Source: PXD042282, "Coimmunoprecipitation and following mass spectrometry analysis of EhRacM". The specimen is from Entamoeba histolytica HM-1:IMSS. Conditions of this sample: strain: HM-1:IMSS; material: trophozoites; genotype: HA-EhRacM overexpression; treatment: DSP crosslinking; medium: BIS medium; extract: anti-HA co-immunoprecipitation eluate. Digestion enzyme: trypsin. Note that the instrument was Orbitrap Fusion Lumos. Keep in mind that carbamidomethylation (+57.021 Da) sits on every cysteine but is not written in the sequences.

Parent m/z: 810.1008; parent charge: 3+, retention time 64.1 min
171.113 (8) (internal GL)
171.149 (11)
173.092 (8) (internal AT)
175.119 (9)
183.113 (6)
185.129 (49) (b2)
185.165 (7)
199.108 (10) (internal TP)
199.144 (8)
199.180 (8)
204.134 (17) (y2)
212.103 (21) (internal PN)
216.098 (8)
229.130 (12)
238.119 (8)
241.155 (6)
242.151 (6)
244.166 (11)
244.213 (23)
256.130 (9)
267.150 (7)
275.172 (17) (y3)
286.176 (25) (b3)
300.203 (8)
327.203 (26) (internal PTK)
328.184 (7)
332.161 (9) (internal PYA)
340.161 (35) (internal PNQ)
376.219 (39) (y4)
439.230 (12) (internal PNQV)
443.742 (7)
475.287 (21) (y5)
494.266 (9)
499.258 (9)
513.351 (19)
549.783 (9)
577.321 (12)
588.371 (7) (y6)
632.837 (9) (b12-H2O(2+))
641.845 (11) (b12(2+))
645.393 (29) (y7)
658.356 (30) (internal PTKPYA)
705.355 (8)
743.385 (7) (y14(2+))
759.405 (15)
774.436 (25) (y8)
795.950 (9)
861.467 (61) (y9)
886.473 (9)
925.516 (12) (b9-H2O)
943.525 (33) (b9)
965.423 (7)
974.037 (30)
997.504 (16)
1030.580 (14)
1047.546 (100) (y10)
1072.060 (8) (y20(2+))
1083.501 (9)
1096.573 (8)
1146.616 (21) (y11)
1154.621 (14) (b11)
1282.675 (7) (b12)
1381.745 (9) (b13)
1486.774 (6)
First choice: LATPTKPYAPNQVWSEGLVTAGK (prob. 99%)
PTMs: none; Formula: C111H174N28O33; Monoisotopic mass: 2427.2798 Da; Error: +0.3 ppm; Matched intensity: 66%; Bonds covered: 14 of 22; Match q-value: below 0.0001; From protein: I/LWEQ domain protein (EHI_003930, C4M9B6); Residues: 833-855; Observed mass: 2427.281 Da; Stretches of unproven order: L1-A2, P4-A9, P10-N11, G22-K23